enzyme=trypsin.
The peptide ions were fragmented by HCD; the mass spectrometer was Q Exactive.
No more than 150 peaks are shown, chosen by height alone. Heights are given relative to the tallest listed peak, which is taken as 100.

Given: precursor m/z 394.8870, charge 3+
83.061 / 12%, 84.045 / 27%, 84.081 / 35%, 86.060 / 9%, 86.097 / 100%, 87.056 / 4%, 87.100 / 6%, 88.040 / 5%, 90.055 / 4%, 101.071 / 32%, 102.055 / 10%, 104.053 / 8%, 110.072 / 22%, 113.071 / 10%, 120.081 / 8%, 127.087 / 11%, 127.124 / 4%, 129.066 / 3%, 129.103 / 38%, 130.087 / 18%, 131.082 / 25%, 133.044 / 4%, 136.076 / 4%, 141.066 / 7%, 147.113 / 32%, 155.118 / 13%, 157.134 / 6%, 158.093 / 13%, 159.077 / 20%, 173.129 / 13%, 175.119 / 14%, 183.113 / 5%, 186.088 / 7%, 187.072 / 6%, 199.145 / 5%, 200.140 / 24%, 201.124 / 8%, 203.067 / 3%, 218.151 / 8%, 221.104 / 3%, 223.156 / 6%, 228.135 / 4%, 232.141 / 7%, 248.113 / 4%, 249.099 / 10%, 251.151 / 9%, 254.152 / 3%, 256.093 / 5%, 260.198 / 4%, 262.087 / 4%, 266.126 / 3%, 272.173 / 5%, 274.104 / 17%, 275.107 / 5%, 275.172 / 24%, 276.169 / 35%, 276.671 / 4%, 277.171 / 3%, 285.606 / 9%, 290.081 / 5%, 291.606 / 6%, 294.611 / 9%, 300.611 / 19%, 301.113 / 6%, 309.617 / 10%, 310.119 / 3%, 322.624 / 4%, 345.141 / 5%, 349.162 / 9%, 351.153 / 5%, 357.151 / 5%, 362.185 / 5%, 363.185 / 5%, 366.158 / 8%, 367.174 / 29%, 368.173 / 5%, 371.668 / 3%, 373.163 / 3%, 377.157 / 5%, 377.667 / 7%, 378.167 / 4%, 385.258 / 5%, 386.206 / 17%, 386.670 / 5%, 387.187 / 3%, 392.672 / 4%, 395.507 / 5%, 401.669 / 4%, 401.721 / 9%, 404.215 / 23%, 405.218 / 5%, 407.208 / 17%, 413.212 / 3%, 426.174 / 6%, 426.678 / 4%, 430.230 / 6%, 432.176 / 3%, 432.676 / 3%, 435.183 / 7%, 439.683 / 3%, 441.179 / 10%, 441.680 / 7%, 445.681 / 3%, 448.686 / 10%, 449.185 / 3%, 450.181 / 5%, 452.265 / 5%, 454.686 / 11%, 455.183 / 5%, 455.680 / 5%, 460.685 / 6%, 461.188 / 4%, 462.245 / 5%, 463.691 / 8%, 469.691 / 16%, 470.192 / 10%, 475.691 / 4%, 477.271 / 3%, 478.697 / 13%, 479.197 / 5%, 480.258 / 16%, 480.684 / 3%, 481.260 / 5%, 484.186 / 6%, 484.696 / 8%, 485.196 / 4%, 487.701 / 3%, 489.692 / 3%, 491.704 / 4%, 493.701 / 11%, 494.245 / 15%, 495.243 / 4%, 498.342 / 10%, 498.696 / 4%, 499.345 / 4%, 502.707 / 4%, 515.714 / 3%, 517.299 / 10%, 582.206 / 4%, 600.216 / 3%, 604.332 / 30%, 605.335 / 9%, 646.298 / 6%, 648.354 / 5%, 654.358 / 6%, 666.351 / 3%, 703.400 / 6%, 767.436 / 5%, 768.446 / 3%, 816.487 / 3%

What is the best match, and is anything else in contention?
TQHLVSLEGAK (0.99)

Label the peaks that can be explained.
147.113 -> y1+; 218.151 -> y2+; 275.172 -> y3+; 404.215 -> y4+; 517.299 -> y5+; 604.332 -> y6+; 703.400 -> y7+; 816.487 -> y8+; 477.271 -> y9++; 367.174 -> b3+; 480.258 -> b4+; 129.103 -> y1-H2O+; 130.087 -> y1-NH3+; 200.140 -> y2-H2O+; 201.124 -> y2-NH3+; 386.206 -> y4-H2O+; 387.187 -> y4-NH3+; 349.162 -> b3-H2O+; 462.245 -> b4-H2O+; 648.354 -> b6-H2O+; 452.265 -> a4+; 84.045 -> imm. E-H2O; 84.081 -> imm. K-NH3; 86.097 -> imm. L/I; 101.071 -> imm. Q; 102.055 -> imm. E; 110.072 -> imm. H; 87.100 -> imm. L/I isotope; 368.173 -> b3+ isotope; 405.218 -> y4+ isotope; 481.260 -> b4+ isotope; 605.335 -> y6+ isotope

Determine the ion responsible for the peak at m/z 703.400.
That peak, m/z 703.400, is y7+: the last 7 residues (VSLEGAK), charge 1+.

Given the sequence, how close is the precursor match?
The computed m/z is 394.8874; the error is therefore -1.1 ppm.

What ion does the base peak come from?
The peak at m/z 86.097 is assigned to imm. L/I, which represents the immonium ion of leucine or isoleucine.

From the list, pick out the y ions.
y1, y2, y3, y4, y5, y6, y7, y8 and y9.